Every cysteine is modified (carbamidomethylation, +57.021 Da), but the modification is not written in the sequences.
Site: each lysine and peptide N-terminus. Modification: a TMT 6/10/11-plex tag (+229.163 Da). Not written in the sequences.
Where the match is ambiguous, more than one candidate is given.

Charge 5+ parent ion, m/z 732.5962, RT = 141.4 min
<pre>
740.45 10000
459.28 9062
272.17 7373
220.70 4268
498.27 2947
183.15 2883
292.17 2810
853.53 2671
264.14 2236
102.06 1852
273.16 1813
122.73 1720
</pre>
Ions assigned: [(272.17, "y2 +PR"), (498.27, "y4 +PE"), (459.28, "b2 +TQ"), (740.45, "b5 +PLA"), (853.53, "b6 +L"), (292.17, "PPP internal"), (102.06, "imm(E)")]
Peptide matches:
* TQPLALPPPPPPPLPLPPPPS[Phospho]PPLADEQPEPR 60%

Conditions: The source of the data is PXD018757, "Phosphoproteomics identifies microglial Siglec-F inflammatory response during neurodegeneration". The origin of the sample is Mus musculus. Sample conditions: method: TMT labelled, phosphopeptide enrichment, LC-MS/MS. The digest was prepared with trypsin. The method of fragmentation was HCD.